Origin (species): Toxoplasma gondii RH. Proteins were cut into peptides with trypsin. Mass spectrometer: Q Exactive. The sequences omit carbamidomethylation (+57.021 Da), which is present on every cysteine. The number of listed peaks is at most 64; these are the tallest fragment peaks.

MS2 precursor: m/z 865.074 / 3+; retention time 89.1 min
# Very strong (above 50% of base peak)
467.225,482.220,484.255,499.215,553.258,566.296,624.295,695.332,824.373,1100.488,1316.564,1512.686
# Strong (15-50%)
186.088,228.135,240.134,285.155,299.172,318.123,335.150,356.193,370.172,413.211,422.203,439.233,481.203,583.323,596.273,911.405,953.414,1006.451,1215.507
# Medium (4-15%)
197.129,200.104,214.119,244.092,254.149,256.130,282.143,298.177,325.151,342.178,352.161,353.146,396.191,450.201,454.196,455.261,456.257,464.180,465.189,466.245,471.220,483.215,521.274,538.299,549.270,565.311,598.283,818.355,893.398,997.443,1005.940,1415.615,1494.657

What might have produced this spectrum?
ANVQAVPGTNEPVTDFEEAAAFCR
Match confidence: 99%

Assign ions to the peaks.
internal-PGTNE = 499.215, y13 = 1512.686, b6-NH3 = 566.296, y6 = 695.332, y4 = 553.258, y11 = 1316.564, y7 = 824.373, y5 = 624.295, y9 = 1100.488, b5-NH3 = 467.225, b5 = 484.255, y3 = 482.220, y8 = 953.414, b2 = 186.088, y10 = 1215.507, internal-VQA = 299.172, b3 = 285.155, b4 = 413.211, b6 = 583.323, y2 = 335.150, internal-PGTN = 370.172, internal-VQ = 228.135, internal-PGTNEP = 596.273, y2-NH3 = 318.123, internal-VP = 197.129, internal-PGT = 256.130, internal-QA = 200.104, internal-NVQ = 342.178, y18++ = 1005.940, y3-NH3 = 465.189, internal-NV = 214.119, b6-H2O = 565.311, y18-NH3++ = 997.443, internal-PVT = 298.177, internal-VPG = 254.149, b4-NH3 = 396.191, internal-NE = 244.092, a5 = 456.257, b5-H2O = 466.245, y13-H2O = 1494.657

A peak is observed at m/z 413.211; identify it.
m/z 413.211 is assigned as b4, that is, the first 4 residues (ANVQ), charge 1+.

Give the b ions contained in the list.
b2, b3, b4, b5 and b6.

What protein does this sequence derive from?
pyruvate carboxylase (BN1205_032410, V4YQK1), residues 335 to 358.

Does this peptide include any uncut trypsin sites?
The peptide contains none.